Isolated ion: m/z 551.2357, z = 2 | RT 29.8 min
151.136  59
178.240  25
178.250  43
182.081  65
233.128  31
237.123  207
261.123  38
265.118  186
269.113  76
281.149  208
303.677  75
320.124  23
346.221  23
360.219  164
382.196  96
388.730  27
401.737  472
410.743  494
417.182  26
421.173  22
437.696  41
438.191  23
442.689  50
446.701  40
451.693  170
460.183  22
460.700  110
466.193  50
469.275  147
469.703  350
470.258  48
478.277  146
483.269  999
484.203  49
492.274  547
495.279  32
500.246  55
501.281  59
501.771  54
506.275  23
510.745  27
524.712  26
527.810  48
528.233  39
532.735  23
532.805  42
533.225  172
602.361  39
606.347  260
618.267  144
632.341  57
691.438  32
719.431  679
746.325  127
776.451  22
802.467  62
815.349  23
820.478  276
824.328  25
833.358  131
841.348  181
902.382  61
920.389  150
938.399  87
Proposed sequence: YPGYHQSSY - 0.99
Theoretical neutral mass: 1100.4563 Da | Error: +0.5 ppm | Share of listed intensity explained: 24% | Bonds covered: 6 of 8 | Protein's organism: Homo sapiens | Measured neutral mass: 1100.457 Da | Order not shown by the fragments: G3-H5
Labelled peaks:
151.136  59 "?"
178.240  25 "?"
178.250  43 "?"
182.081  65 "y1"
233.128  31 "a2"
237.123  207 "?"
261.123  38 "b2"
265.118  186 "?"
269.113  76 "y2"
281.149  208 "?"
303.677  75 "?"
320.124  23 "?"
346.221  23 "?"
360.219  164 "?"
382.196  96 "?"
388.730  27 "?"
401.737  472 "?"
410.743  494 "?"
417.182  26 "b7(2+)"
421.173  22 "y7(2+)"
437.696  41 "?"
438.191  23 "?"
442.689  50 "?"
446.701  40 "?"
451.693  170 "b8-H2O(2+)"
460.183  22 "?"
460.700  110 "b8(2+)"
466.193  50 "y4-H2O"
469.275  147 "?"
469.703  350 "y8(2+)"
470.258  48 "?"
478.277  146 "?"
483.269  999 "?"
484.203  49 "y4"
492.274  547 "?"
495.279  32 "?"
500.246  55 "?"
501.281  59 "?"
501.771  54 "?"
506.275  23 "?"
510.745  27 "?"
524.712  26 "?"
527.810  48 "?"
528.233  39 "?"
532.735  23 "?"
532.805  42 "?"
533.225  172 "?"
602.361  39 "?"
606.347  260 "?"
618.267  144 "b5"
632.341  57 "?"
691.438  32 "?"
719.431  679 "?"
746.325  127 "b6"
776.451  22 "?"
802.467  62 "?"
815.349  23 "b7-H2O"
820.478  276 "?"
824.328  25 "y7-NH3"
833.358  131 "b7"
841.348  181 "y7"
902.382  61 "b8-H2O"
920.389  150 "b8"
938.399  87 "y8"
Probable second peptide in the scan: RLAQHITYV, 2+, precursor 550.81. Ions: 281.15 is y2; 382.20 is y3; 495.28 is y4; 606.35 is b5; 632.34 is y5; 719.43 is b6; 820.48 is b7

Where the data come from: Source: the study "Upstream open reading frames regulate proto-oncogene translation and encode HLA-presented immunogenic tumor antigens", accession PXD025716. The material is from Homo sapiens. Experimental condition: material: CD34-enriched hematopoietic progenitor cells from mobilized blood; clinical group: benign (no hematological malignancy); extract: HLA class I peptides (W6/32 immunoaffinity); method: nano-LC-MS/MS, Orbitrap Fusion Lumos, CID, positive. No protease was added before measurement. The technique used to fragment the peptides was CID.